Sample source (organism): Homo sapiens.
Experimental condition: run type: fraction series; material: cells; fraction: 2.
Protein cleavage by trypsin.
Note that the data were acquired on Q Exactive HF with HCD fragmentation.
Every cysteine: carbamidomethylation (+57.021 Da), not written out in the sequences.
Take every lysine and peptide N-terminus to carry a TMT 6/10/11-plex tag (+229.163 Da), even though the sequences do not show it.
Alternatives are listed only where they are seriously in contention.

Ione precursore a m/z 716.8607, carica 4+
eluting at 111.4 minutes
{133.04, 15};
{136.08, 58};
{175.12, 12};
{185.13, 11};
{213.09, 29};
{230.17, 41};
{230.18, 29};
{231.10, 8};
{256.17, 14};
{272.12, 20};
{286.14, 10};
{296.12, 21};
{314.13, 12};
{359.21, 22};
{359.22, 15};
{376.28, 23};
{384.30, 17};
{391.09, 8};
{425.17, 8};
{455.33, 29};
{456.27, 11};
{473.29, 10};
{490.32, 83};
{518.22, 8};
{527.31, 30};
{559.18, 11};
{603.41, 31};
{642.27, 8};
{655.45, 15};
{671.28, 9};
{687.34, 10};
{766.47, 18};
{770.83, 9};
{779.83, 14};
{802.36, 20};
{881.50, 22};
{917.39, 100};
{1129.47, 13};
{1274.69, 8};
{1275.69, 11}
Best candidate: EPACDDPDTEQAALAAVDYINK
P(correct): 0.90
PTMs: only the fixed ones
Calculated mass: 2863.3951 Da
Bond coverage: 12 of 21
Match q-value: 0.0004
Source protein: Alpha-2-HS-glycoprotein (AHSG, P12763)
Organism: Bos taurus
Order taken from the database: P7-D8, T9-V17
Peaks accounted for:
immonium C(cam)	133.04
immonium Y	136.08
int. AL	185.13
int. DP	213.09
intact tag	230.17
int. TE	231.10
int. AAL	256.17
int. AVD	286.14
int. PDT-H2O	296.12
int. PDT	314.13
b1	359.21
y1	376.28
int. CDD	391.09
b2	456.27
y2-NH3	473.29
y2	490.32
b3	527.31
int. PACDD	559.18
y3	603.41
int. PDTEQA	642.27
b4	687.34
y4	766.47
b5	802.36
y5	881.50
b6	917.39
b8	1129.47